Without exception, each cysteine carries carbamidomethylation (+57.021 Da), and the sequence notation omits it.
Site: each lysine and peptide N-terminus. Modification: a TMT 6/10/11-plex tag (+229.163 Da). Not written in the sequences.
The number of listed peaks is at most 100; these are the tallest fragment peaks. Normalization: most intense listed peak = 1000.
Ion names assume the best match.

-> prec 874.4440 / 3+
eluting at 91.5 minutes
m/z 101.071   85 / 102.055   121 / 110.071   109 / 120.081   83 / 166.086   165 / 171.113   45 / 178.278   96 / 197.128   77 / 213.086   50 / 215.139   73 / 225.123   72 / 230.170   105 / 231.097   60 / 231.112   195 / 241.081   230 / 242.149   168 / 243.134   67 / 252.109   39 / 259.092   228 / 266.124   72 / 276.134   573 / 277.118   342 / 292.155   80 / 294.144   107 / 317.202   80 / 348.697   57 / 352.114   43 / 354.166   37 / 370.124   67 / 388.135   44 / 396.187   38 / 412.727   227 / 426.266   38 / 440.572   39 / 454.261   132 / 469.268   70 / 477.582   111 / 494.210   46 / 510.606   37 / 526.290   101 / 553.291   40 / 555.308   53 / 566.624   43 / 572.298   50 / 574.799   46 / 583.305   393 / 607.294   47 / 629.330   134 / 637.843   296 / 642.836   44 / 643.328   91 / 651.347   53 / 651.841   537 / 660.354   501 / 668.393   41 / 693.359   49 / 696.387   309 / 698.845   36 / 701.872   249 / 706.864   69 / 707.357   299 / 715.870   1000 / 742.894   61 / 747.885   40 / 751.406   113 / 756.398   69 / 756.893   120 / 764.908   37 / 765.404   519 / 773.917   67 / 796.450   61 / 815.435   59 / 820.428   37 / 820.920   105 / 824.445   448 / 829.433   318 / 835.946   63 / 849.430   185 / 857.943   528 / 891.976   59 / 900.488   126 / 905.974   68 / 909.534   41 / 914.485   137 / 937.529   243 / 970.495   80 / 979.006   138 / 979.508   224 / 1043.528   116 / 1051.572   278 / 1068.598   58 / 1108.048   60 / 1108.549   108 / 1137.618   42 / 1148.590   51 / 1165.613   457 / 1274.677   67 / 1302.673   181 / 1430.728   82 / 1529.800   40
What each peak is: imm(Q) = 101.071, imm(E) = 102.055, imm(H) = 110.071, imm(F) = 120.081, y1 = 166.086, int. GL = 171.113, int. EL-CO = 215.139, int. EL-H2O = 225.123, whole tag = 230.170, int. EE-CO = 231.097, int. EE-H2O = 241.081, int. LQ = 242.149, int. EL = 243.134, int. NH = 252.109, int. EE = 259.092, int. HQ = 266.124, y2-H2O = 276.134, y2-NH3 = 277.118, b3 2+ = 292.155, y2 = 294.144, b1 = 317.202, b4 2+ = 348.697, int. EEE-H2O = 370.124, int. EEE = 388.135, b5 2+ = 412.727, a2 = 426.266, b2 = 454.261, b6 2+ = 469.268, int. NNHQ = 494.210, b7 2+ = 526.290, a3 = 555.308, b8-NH3 2+ = 574.799, b3 = 583.305, b9-H2O 2+ = 642.836, b9-NH3 2+ = 643.328, b9 2+ = 651.841, a4 = 668.393, b4 = 696.387, b10-H2O 2+ = 706.864, b10-NH3 2+ = 707.357, b10 2+ = 715.870, b11-H2O 2+ = 756.398, b11-NH3 2+ = 756.893, b11 2+ = 765.404, a5 = 796.450, b12-H2O 2+ = 820.428, b12-NH3 2+ = 820.920, b5 = 824.445, b12 2+ = 829.433, b13-NH3 2+ = 849.430, b13 2+ = 857.943, b14-NH3 2+ = 905.974, a6 = 909.534, b14 2+ = 914.485, b6 = 937.529, b15-NH3 2+ = 970.495, b15 2+ = 979.006, b15 2+ isotope = 979.508, b16 2+ = 1043.528, b7 = 1051.572, b17 2+ = 1108.048, b17 2+ isotope = 1108.549, a8 = 1137.618, b8-NH3 = 1148.590, b8 = 1165.613, a9 = 1274.677, b9 = 1302.673, b10 = 1430.728, b11 = 1529.800
Best candidate: SHELQLNNHQVQGLEEELQF
Assignment confidence: 0.99
Modified residues: only the fixed ones; Precursor error: +0.7 ppm; Matched intensity: 80%; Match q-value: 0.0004; Observed mass: 2620.310 Da; Termini: one end was not made by the enzyme

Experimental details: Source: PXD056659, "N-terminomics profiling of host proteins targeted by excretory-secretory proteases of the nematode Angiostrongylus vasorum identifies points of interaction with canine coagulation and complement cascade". The study's record names Canis lupus familiaris and Angiostrongylus vasorum. Conditions of this sample: material: serum; health: healthy; tmt channels: Angiostrongylus vasorum ESP-treated and PBS control, 5 dogs each; extract: post-polymer N-terminal peptides (TAILS). Proteolytic enzyme: trypsin. The measurements used Orbitrap Fusion Lumos as the mass spectrometer and HCD for fragmentation.